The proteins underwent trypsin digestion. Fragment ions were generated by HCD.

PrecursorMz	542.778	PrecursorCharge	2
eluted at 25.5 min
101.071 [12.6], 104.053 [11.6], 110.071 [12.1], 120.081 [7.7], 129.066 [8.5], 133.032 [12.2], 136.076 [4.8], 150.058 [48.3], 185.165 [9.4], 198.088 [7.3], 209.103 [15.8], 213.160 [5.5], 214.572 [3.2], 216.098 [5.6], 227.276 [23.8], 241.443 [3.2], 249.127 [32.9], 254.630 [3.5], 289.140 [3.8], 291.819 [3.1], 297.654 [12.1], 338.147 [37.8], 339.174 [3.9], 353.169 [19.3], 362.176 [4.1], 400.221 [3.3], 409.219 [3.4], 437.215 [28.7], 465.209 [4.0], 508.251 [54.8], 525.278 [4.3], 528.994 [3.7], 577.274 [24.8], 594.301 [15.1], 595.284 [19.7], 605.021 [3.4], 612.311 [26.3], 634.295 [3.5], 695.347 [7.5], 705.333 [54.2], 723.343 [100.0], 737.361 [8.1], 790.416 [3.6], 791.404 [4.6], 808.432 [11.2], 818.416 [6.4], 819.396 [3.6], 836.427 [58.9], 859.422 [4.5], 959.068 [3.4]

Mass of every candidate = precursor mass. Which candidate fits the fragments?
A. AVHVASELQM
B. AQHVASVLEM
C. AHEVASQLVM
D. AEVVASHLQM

Result: C, AHEVASQLVM. Per candidate, the matched b and y ions number 1 for A, 3 for B, 11 for C and 1 for D.

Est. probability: 99%
Fragment matches: 150.058 (y1) | 249.127 (y2) | 209.103 (b2) | 338.147 (b3) | 437.215 (b4) | 508.251 (b5) | 254.630 (b5++) | 595.284 (b6) | 723.343 (b7) | 362.176 (b7++) | 836.427 (b8) | 859.422 (y8-NH3) | 577.274 (b6-H2O) | 289.140 (b6-H2O++) | 705.333 (b7-H2O) | 353.169 (b7-H2O++) | 818.416 (b8-H2O) | 819.396 (b8-NH3) | 409.219 (a4) | 695.347 (a7) | 808.432 (a8) | 185.165 (LV-CO internal) | 198.088 (SQ-H2O internal) | 213.160 (LV internal) | 216.098 (SQ internal) | 400.221 (ASQL internal) | 101.071 (immonium Q) | 104.053 (immonium M) | 110.071 (immonium H)